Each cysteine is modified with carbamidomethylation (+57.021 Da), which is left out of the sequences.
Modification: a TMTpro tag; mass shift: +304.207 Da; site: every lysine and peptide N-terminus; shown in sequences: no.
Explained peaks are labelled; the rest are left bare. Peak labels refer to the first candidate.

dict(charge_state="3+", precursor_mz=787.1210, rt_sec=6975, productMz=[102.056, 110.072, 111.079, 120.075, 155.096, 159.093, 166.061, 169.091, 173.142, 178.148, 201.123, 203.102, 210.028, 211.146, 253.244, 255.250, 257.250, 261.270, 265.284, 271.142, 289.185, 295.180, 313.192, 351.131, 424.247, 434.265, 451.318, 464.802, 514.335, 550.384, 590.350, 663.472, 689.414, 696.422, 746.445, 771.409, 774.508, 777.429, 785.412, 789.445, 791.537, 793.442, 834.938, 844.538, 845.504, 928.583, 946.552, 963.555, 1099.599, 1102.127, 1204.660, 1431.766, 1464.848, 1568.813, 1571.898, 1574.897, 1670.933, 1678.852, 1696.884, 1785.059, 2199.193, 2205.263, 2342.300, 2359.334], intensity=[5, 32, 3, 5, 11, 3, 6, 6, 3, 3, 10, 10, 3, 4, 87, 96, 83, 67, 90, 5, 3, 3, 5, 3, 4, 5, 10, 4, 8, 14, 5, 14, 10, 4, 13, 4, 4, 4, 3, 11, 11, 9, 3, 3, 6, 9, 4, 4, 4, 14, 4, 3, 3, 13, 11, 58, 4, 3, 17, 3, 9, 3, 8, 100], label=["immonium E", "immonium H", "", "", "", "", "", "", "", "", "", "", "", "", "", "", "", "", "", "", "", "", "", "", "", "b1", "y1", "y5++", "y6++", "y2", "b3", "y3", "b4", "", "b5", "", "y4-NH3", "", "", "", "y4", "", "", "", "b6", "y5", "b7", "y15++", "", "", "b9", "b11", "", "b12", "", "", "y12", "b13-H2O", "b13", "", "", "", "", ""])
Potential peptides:
1. EGVVGVTEEQVHQIVK, very high, 99%
Modifications: only the fixed ones
Molecular formula: C92[13C]14H177N23[15N]4O32
Theoretical neutral mass: 2358.3404 Da
Mass error: +0.3 ppm
Matched intensity: 21%
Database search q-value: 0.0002

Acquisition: The material is from Cricetulus griseus. Digestion: trypsin. MS used: timsTOF Pro.